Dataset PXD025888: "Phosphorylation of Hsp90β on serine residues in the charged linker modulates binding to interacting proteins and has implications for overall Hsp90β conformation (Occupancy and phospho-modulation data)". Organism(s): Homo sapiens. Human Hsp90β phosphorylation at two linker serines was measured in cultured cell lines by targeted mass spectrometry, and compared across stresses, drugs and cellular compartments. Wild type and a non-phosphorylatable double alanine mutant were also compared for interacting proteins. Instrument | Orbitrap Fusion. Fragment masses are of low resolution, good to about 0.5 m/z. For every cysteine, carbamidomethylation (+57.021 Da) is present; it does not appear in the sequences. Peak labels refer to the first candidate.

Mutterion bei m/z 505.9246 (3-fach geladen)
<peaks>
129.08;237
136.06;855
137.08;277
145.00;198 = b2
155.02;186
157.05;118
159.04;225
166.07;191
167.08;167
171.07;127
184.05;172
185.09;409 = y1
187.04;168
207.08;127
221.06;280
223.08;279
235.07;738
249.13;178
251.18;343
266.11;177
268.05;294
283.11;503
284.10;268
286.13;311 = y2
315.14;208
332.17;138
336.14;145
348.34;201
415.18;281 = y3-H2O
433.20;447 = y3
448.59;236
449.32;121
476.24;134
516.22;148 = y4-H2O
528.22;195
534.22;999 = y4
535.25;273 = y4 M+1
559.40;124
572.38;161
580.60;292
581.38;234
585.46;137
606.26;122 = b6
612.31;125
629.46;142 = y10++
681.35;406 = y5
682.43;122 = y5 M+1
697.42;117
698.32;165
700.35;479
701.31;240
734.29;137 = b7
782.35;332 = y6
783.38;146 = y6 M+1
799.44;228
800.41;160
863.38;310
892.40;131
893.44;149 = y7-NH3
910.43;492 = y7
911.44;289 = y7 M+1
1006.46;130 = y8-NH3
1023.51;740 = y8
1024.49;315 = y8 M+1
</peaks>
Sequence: GSNPHLQTFTFTR[Label:13C(6)15N(4)]
Probability correct: 99%
Mods: a heavy SILAC label on R13 | Elemental formula: C61[13C]6H100N16[15N]4O20 | Bond coverage: 10 of 12 | Protein: Extended synaptotagmin-1 (ESYT1, Q9BSJ8) | Species: Homo sapiens